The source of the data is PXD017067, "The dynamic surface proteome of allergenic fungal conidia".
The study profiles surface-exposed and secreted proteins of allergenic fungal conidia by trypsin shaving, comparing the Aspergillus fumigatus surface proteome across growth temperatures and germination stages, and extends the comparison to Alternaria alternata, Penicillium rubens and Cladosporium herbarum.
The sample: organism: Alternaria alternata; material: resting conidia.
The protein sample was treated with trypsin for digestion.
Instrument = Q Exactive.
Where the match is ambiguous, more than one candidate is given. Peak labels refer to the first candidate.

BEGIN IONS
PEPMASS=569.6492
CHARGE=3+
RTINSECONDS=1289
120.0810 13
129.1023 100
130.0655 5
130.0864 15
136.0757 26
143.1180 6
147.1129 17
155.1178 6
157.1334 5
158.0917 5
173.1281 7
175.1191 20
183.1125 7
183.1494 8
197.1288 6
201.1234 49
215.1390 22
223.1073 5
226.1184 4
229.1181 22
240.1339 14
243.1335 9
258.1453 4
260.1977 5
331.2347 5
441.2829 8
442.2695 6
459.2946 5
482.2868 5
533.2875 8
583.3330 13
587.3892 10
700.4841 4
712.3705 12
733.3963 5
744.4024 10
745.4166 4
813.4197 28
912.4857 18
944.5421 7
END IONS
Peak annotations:
  147.1129 y1 +K
  260.1977 y2 +I
  331.2347 y3 +A
  459.2946 y4 +Q
  587.3892 y5 +K
  944.5421 y8 +DEI
  243.1335 b2 +IE
  442.2695 b4 +KA
  129.1023 y1-18
  130.0864 y1-17
  441.2829 y4-18
  215.1390 a2
  136.0757 immonium Y
Call: IEKAASYDEIKQAIK
Confidence: confident, 99%
Elemental formula: C76H127N19O25; Calculated mass: 1705.9251 Da; Precursor error: +0.4 ppm; Intensity explained: 45%; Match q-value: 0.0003; Stretches of unproven order: I1-E2, K3-A4, A5-Y7, D8-I10